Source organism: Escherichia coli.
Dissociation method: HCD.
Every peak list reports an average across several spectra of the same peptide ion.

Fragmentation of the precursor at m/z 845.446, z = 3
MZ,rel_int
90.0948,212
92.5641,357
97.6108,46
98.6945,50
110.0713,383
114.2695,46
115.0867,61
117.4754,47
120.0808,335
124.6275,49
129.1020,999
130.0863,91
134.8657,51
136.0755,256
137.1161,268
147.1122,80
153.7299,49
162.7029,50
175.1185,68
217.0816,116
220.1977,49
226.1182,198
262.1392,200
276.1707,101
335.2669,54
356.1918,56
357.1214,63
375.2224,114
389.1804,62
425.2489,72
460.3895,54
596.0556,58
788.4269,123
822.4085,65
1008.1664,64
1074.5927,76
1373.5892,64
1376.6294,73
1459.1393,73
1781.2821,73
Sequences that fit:
1. TDFKPQKANTSEIGTKWQVLDK, fairly confident, 90%
Molecular formula: C113H180N30O36
Calculated monoisotopic mass: 2533.3177 Da
Explained intensity: 42%
Backbone bonds with an ion: 6 of 21
Organism: Escherichia coli
Order taken from the database: T1-D2, F3-I13, G14-K16, W17-V19
Marked peaks:
y_1-H2O 129.1020
F immonium 120.0808
y_2 262.1392
y_6 788.4269
b_2 217.0816
y_3 375.2224
y_1-NH3 130.0863
y_1 147.1122
y_9 1074.5927
PQKA internal 425.2489